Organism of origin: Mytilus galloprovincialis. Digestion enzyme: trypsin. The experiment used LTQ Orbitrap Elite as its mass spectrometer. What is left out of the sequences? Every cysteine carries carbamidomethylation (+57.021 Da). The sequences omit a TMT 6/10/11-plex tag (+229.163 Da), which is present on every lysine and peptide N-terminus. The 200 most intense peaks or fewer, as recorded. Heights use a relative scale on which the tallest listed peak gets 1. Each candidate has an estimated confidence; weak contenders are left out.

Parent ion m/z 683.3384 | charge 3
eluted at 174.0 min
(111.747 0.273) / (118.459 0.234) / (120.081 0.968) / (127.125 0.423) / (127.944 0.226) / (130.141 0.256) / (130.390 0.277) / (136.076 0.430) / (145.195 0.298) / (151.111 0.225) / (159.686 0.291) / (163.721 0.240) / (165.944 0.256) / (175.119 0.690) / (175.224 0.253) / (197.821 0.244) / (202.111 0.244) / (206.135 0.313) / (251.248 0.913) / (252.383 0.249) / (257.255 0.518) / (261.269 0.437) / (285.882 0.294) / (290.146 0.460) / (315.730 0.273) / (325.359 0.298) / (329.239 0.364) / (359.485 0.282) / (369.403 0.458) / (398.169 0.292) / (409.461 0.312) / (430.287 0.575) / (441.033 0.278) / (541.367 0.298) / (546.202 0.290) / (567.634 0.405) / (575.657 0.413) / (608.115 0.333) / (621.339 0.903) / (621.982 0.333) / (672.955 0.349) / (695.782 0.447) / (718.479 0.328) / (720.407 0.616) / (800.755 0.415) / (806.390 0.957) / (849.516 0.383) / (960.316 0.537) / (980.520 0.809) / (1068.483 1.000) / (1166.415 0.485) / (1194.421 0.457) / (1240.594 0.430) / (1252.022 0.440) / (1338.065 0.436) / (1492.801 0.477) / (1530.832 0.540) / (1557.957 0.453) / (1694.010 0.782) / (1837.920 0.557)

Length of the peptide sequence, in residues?
Its length is 15 residues.

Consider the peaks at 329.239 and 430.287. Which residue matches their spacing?
The residue matching the gap of 101.048 is threonine (T), residue mass 101.048.

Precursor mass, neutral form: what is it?
Computed: 2046.993 Da. Method: (m/z − 1.00728) × 3.

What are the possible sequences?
{"VTTCDFDPYVVEFAR": 0.99}

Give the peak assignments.
y1 (175.119) | y5 (621.339) | y6 (720.407) | y8 (980.520) | b1 (329.239) | b2 (430.287) | b5 (806.390) | b7 (1068.483) | immonium F (120.081) | immonium Y (136.076) | reporter ion (127.125) | reporter ion (130.141)

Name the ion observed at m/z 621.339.
The ion y5 gives the peak at m/z 621.339; it corresponds to the last 5 residues (VEFAR), charge 1+.